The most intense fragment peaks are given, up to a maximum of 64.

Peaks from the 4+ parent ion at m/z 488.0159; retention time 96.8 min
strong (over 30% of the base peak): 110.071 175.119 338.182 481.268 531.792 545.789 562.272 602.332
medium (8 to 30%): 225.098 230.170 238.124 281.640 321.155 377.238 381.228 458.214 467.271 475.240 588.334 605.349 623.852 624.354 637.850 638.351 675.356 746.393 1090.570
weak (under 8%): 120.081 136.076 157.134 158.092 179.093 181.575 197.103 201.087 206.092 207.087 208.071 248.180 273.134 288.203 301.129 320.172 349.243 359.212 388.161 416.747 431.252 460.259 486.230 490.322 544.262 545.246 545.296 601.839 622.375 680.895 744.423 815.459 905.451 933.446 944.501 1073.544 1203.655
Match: [TMT6plex]-FLDRAEELALSHYR [0.99]
PTMs: a TMT 6/10/11-plex tag on the N-terminus
Elemental formula: C85[13C]4H138N23[15N]O25
Monoisotopic mass: 1948.0370 Da
Mass error: -1.3 ppm
Bonds covered: 13 of 13
Source protein: Spermatogenesis-defective protein 39 homolog (Vipas39, Q8BGQ1)
Position in protein: 244-257
Species: Mus musculus
Measured neutral mass: 1948.034 Da
Order not fixed by the main ion series: none
Fragment matches:
* 545.789 = b7 2+
* 562.272 = y4
* 338.182 = y2
* 602.332 = b8 2+
* 481.268 = b6 2+
* 110.071 = Imm-H
* 175.119 = y1
* 225.098 = internal SH
* 475.240 = y3
* 638.351 = b9 2+ 13C
* 637.850 = b9 2+
* 238.124 = y3 2+
* 675.356 = y5
* 230.170 = whole tag
* 605.349 = b3
* 321.155 = y2-NH3
* 377.238 = b1
* 281.640 = y4 2+
* 746.393 = y6
* 1090.570 = b7
* 381.228 = b4 2+
* 458.214 = y3-NH3
* 136.076 = Imm-Y
* 388.161 = internal SHY
* 301.129 = internal HY
* 944.501 = b6-NH3
* 815.459 = b5-NH3
* 744.423 = b4-NH3
* 158.092 = y1-NH3
* 544.262 = y4-H2O
* 197.103 = internal SH-CO
* 273.134 = internal HY-CO
* 1073.544 = b7-NH3
* 545.246 = y4-NH3
* 120.081 = Imm-F
* 490.322 = b2
* 207.087 = internal SH-H2O
* 1203.655 = b8
* 486.230 = internal RAEE
* 416.747 = b5 2+
* 349.243 = a1
* 320.172 = y2-H2O
* 201.087 = internal AE

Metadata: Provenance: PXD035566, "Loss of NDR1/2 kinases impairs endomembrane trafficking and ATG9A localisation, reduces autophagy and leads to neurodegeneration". Material from Mus musculus was analysed. The study asks how loss of the kinases NDR1 and NDR2 in neurons affects brain proteostasis, endocytosis and autophagy. Hippocampi from five neuron-specific Ndr1/2 double knockout mice and five control littermates at postnatal day 20 were TMT 10-plex labelled and analysed for total proteome and phosphoproteome. Only two runs are deposited: one high-pH fraction of the total proteome acquired with two fragmentation methods. Sample details: strain: C57BL/6J background; material: hippocampus; time: postnatal day 20; extract: total proteome (phospho-enrichment flow-through), high-pH reversed-phase fraction; tmt mix: 5 control and 5 Ndr1/2 double knockout hippocampi; fraction: high-pH fraction 4. Peptides were generated by digestion with trypsin. The mass spectrometer used was Orbitrap Eclipse, with HCD as the fragmentation method.